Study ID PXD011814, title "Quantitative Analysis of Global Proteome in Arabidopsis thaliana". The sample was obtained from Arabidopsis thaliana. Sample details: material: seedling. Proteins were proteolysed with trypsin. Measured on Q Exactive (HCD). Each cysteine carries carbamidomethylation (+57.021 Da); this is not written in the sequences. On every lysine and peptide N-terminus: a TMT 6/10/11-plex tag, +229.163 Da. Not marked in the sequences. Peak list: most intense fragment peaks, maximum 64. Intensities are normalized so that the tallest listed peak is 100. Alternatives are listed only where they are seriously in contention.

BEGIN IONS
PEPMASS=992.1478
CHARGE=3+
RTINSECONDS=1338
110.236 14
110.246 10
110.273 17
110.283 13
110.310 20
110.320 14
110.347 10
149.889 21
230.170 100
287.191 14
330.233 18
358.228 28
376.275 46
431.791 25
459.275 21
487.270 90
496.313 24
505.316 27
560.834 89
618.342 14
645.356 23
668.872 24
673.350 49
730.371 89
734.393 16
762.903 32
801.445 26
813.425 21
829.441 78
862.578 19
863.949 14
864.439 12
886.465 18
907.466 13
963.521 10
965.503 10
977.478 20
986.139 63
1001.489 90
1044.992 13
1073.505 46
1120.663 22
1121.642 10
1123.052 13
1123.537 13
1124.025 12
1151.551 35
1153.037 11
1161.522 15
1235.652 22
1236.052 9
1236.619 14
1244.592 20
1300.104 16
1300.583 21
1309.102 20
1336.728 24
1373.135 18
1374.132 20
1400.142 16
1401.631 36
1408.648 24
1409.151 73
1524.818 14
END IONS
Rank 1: GAEWGVGDCSTTGMTDEEKEK
P(correct): 0.99
Next best: none found
Formula: C116[13C]12H203N28[15N]3O45S2; Explained intensity: 74%; Backbone bonds with an ion: 20 of 20; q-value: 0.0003; Measured neutral mass: 2973.422 Da; Order taken from the database: none
Annotated peaks: 376.275 -> y1, 505.316 -> y2, 862.578 -> y3, 431.791 -> y3^2, 496.313 -> y4^2, 1120.663 -> y5, 560.834 -> y5^2, 618.342 -> y6^2, 1336.728 -> y7, 668.872 -> y7^2, 734.393 -> y8^2, 762.903 -> y9^2, 813.425 -> y10^2, 863.949 -> y11^2, 907.466 -> y12^2, 1044.992 -> y14^2, 1073.505 -> y15^2, 1123.052 -> y16^2, 1151.551 -> y17^2, 1244.592 -> y18^2, 1309.102 -> y19^2, 287.191 -> b1, 358.228 -> b2, 487.270 -> b3, 673.350 -> b4, 730.371 -> b5, 829.441 -> b6, 886.465 -> b7, 1001.489 -> b8, 1161.522 -> b9, 1300.104 -> b20^2, 1300.583 -> y19-NH3^2, 330.233 -> a2, 459.275 -> a3, 645.356 -> a4, 801.445 -> a6, 986.139 -> p-H2O^3, 230.170 -> whole tag